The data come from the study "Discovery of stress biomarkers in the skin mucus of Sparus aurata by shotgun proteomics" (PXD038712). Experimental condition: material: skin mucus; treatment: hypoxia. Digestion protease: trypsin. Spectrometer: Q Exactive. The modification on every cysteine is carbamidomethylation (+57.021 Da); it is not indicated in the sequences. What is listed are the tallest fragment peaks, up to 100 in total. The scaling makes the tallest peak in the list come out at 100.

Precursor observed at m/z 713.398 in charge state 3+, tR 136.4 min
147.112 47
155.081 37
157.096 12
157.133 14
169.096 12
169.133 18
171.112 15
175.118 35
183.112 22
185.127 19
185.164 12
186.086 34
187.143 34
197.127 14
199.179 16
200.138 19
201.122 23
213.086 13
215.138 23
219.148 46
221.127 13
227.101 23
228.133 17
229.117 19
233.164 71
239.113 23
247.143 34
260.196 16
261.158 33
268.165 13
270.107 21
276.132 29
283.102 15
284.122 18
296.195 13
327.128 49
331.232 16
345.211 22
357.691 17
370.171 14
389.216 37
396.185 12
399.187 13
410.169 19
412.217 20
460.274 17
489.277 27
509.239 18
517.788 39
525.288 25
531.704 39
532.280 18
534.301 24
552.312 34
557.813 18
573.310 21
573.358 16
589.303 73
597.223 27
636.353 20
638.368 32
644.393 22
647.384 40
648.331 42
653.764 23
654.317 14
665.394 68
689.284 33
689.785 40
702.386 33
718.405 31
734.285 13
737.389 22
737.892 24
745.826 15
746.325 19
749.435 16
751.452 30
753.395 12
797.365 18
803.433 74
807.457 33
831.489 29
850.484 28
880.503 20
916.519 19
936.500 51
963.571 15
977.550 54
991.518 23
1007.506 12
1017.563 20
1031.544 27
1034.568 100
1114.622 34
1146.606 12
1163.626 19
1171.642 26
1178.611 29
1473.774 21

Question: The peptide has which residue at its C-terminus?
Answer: Residue: arginine (R).

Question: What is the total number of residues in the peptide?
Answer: It contains 20 residues.

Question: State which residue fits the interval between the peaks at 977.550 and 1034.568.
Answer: Spacing 57.018 -> glycine (G), residue mass 57.021.

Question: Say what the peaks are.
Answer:
y1: 175.118
int GIG: 228.133
b2: 239.113
int IPG: 268.165
int PGD: 270.107
int GPE: 284.122
int PGDG: 327.128
y8++: 489.277
y9++: 517.788
y4: 525.288
b5-H2O: 534.301
b5: 552.312
y5: 638.368
b6-H2O: 647.384
b6: 665.394
y14++: 737.389
y14++ iso1: 737.892
y6: 751.452
y7: 880.503
y8: 977.550
b10: 991.518
y9: 1034.568
y14: 1473.774

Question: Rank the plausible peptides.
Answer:
  HTVTLIPGDGIGPELLNHVR, 0.99

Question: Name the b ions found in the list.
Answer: b2, b5, b6 and b10.

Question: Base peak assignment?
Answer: The signal at m/z 1034.568 corresponds to y9, namely the last 9 residues (GPELLNHVR), charge 1+.

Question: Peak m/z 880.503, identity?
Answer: mz=880.503; ion=y7; description=the last 7 residues (ELLNHVR), charge 1+

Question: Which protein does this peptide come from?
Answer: Isocitrate dehydrogenase [NAD] subunit, mitochondrial (IDH3G, A0A671XPW1), residues 76 to 95.